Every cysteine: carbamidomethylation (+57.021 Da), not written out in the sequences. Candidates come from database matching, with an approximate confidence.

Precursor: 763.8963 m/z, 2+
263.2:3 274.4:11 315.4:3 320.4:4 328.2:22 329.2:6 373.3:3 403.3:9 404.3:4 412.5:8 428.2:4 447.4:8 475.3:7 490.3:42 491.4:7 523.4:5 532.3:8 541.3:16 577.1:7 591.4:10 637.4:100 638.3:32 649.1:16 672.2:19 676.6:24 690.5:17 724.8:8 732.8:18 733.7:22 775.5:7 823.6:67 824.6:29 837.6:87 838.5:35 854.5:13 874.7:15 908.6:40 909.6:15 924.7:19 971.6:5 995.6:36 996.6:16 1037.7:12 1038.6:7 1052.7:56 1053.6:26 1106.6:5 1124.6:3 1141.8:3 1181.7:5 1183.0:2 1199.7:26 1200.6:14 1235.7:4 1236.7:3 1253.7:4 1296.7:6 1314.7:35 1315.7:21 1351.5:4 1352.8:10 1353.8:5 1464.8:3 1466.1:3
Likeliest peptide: VIDFGSASIFSEVR, confident, 99%
Elemental formula: C69H107N17O22; Monoisotopic mass: 1525.7777 Da; Explained intensity: 70%; From protein: Homeodomain-interacting protein kinase 4 (Hipk4, Q3V016); Residues: 156-169; Taxon: Mus musculus; Precursor neutral mass: 1525.778 Da; Order not shown by the fragments: V1-I2, S8-I9
What each peak is:
274.4	y2
403.3	y3
490.3	y4
637.4	y5
837.6	y7
908.6	y8
995.6	y9
1052.7	y10
1199.7	y11
1314.7	y12
328.2	b3
475.3	b4
532.3	b5
690.5	b7
1037.7	b10
1124.6	b11
1253.7	b12
1352.8	b13
1181.7	y11-H2O
1296.7	y12-H2O
649.1	y12-H2O++
1106.6	b11-H2O
1235.7	b12-H2O
447.4	a4
591.4	a6
491.4	y4 13C
638.3	y5 13C
838.5	y7 13C
909.6	y8 13C
996.6	y9 13C
1038.6	b10 13C
1053.6	y10 13C
1200.6	y11 13C
1236.7	b12-H2O 13C
1315.7	y12 13C
1353.8	b13 13C

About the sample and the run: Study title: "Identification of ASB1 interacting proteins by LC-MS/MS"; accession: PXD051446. Biological source: Mus musculus. Experimental condition: material: testis; treatment: anti-ASB1 immunoprecipitation; extract: immunoprecipitate, in-gel tryptic digest. Proteolysis: trypsin. Instrument of acquisition: LTQ Orbitrap Velos. Fragment m/z values are accurate only to about 0.5.